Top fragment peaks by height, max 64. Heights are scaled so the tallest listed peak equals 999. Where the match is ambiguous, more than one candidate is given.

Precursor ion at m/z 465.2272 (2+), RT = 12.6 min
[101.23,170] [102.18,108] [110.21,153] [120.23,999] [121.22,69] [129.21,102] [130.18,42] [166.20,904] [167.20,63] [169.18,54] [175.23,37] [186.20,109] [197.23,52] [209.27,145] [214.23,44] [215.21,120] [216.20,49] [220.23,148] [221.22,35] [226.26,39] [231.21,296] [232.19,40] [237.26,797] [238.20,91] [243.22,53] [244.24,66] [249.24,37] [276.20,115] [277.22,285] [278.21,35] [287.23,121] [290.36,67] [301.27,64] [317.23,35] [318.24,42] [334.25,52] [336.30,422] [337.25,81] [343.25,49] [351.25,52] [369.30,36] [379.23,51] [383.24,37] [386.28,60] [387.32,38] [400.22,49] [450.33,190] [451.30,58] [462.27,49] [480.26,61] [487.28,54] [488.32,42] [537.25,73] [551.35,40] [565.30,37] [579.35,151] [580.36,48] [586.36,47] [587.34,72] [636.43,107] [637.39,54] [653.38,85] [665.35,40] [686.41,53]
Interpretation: VHVNEGQF (high, 98%)
Mods: none | Calculated mass: 928.4403 Da | Error: -0.5 ppm | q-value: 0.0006 | Specificity: one end was not made by the enzyme
Identified fragments:
  166.20 y1
  351.25 y3
  480.26 y4
  237.26 b2
  336.30 b3
  450.33 b4
  579.35 b5
  636.43 b6
  276.20 y2-H2O
  277.22 y2-NH3
  334.25 y3-NH3
  462.27 y4-H2O
  220.23 b2-NH3
  318.24 b3-H2O
  209.27 a2
  551.35 a5
  110.21 imm. H
  120.23 imm. F
  451.30 b4+i
  580.36 b5+i
  637.39 b6+i

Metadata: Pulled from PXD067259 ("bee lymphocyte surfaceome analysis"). The sample was obtained from Apis mellifera. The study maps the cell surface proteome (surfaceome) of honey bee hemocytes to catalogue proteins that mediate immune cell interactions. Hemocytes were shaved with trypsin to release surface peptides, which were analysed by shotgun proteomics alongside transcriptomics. Conditions of this sample: material: hemocytes; extract: cell-surface tryptic shaving peptides. The sample was digested using trypsin. The peptide ions were fragmented by HCD; the mass spectrometer was Orbitrap Exploris 240. Expect fragment mass errors of up to 0.5 m/z.